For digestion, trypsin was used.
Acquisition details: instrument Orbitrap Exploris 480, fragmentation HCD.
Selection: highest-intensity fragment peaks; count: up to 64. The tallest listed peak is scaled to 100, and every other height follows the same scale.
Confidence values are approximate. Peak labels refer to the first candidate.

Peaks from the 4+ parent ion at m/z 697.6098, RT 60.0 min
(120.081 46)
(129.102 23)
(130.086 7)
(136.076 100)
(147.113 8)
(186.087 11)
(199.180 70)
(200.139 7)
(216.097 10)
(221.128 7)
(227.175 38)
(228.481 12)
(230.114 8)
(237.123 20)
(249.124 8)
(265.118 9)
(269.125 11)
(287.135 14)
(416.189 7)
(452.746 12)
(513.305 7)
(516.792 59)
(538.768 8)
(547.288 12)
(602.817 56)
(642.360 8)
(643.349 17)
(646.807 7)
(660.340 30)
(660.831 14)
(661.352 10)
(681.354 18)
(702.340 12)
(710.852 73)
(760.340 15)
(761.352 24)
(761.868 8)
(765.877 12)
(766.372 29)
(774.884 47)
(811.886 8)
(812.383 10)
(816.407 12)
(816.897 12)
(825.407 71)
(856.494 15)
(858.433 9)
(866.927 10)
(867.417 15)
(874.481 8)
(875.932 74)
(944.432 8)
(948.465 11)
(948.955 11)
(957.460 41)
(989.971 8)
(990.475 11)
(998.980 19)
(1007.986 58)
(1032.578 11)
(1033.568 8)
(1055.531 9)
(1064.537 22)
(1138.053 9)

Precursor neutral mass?
2786.410 Da, which is the difference m/z − 1.00728 multiplied by 4.

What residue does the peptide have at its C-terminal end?
K, lysine.

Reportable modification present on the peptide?
No modification to report.

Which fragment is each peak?
- 136.076: imm Y
- 875.932: y15++
- 710.852: y12++
- 825.407: y14++
- 199.180: a2
- 516.792: y8++
- 1007.986: y17++
- 602.817: y10++
- 774.884: y13++
- 120.081: imm F
- 957.460: y16++
- 227.175: b2
- 766.372: y13-NH3++
- 129.102: y1-H2O
- 1064.537: y18++
- 237.123: internal-TY-CO
- 998.980: y17-H2O++
- 643.349: b6-NH3
- 867.417: y15-NH3++
- 856.494: b8-H2O
- 287.135: internal-ANT
- 816.897: y14-NH3++
- 765.877: y13-H2O++
- 816.407: y14-H2O++
- 702.340: y12-NH3++
- 948.955: y16-NH3++
- 948.465: y16-H2O++
- 269.125: internal-ANT-H2O
- 1032.578: y8
- 186.087: internal-AN
- 866.927: y15-H2O++
- 216.097: internal-NT
- 1055.531: y18-H2O++
- 1138.053: y19++
- 265.118: internal-TY
- 249.124: internal-TF
- 230.114: internal-TQ
- 642.360: b6-H2O
- 147.113: y1
- 221.128: internal-TF-CO
- 513.305: b5
- 130.086: y1-NH3

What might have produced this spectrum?
ILANTFITYTTQTDGDTRELERTK
Reliability: confident, 99%

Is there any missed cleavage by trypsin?
It contains 2, located after R18 and R22.

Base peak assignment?
At m/z 136.076: imm Y, corresponding to the immonium ion of tyrosine.